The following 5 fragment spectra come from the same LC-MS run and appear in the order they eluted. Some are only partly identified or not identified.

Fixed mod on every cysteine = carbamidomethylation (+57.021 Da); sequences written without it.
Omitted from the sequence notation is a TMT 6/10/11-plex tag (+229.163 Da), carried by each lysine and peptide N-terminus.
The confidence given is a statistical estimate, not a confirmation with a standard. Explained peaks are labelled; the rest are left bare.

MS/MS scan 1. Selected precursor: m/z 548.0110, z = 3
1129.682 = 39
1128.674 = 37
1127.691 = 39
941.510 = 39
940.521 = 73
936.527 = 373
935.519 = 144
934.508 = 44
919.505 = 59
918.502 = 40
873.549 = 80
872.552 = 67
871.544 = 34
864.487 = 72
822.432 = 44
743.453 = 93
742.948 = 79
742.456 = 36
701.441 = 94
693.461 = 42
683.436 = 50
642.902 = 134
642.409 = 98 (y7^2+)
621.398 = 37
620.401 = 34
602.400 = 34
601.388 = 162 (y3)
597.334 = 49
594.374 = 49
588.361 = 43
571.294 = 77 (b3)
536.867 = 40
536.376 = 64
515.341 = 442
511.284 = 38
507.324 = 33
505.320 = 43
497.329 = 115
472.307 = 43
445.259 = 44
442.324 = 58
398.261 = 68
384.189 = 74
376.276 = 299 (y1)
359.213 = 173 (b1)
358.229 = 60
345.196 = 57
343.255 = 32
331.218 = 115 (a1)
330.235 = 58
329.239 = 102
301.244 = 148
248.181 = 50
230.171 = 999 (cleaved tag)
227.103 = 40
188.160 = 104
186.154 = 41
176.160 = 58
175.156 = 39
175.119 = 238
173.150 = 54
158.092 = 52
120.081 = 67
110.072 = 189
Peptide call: EPDIKPQK - low, 40%

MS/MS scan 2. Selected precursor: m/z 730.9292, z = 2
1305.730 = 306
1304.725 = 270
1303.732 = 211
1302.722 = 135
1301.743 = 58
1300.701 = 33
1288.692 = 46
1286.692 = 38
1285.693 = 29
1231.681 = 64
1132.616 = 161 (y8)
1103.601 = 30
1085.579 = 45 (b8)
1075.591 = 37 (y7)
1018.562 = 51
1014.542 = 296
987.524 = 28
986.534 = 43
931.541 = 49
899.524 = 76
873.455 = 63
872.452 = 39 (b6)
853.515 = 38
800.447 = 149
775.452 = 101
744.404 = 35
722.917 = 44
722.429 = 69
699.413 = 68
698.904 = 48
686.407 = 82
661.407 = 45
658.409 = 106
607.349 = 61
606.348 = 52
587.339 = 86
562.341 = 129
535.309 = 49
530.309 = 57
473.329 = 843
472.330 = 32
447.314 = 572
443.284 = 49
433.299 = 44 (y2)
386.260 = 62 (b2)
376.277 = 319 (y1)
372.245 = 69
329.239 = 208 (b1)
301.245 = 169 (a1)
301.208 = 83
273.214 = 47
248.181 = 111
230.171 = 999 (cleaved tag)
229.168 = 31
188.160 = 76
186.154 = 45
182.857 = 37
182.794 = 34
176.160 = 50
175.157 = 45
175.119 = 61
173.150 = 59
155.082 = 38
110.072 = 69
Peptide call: VGDIEERGK - low, 55%

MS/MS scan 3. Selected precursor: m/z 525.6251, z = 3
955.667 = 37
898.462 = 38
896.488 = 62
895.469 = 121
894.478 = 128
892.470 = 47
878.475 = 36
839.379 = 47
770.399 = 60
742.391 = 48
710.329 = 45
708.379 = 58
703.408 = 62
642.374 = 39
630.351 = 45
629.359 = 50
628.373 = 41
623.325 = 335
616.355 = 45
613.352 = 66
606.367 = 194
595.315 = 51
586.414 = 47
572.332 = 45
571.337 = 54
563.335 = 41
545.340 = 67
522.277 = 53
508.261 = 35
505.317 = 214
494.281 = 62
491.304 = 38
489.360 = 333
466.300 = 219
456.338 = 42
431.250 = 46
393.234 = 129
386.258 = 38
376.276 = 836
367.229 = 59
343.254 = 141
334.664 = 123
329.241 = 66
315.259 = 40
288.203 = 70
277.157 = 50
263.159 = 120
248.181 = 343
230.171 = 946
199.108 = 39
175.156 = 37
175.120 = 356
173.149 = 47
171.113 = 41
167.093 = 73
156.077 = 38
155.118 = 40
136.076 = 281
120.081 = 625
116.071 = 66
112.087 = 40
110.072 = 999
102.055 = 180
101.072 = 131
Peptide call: unassigned

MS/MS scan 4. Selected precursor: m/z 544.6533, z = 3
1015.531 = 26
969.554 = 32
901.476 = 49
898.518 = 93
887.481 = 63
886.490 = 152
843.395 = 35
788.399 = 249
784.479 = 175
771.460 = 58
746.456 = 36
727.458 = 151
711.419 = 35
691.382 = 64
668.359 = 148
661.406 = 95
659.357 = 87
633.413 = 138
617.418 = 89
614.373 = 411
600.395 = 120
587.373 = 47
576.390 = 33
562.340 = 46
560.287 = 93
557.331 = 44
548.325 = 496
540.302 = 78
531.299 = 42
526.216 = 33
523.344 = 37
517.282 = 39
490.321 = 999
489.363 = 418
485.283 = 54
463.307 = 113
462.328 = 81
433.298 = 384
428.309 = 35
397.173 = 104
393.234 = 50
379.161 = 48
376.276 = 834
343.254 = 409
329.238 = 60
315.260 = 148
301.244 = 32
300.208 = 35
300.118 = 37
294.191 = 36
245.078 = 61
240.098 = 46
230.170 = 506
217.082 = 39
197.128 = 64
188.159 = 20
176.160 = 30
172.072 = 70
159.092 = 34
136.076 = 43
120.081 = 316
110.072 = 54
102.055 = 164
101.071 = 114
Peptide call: no peptide assigned

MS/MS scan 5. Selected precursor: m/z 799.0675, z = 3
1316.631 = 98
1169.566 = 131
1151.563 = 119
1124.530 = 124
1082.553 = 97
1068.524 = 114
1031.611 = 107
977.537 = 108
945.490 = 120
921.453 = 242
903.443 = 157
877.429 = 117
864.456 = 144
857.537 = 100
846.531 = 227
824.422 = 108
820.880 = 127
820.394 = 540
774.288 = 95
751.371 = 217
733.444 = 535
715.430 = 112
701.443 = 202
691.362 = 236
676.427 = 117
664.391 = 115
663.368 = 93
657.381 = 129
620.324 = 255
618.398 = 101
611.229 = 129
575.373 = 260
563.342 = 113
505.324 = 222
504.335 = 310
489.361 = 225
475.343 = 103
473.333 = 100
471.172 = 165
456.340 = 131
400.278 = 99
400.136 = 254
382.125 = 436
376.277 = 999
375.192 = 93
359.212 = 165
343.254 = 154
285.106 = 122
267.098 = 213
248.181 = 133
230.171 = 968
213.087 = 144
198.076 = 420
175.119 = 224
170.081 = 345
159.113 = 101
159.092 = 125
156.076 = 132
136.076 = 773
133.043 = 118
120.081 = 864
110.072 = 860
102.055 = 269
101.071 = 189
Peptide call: unidentified

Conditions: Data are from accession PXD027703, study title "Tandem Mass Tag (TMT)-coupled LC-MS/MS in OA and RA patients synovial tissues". The sample analysed here came from Homo sapiens. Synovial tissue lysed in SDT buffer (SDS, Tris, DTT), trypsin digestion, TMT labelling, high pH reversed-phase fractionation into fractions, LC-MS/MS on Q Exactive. The proteins underwent trypsin digestion. Instrument and fragmentation method: Q Exactive, HCD.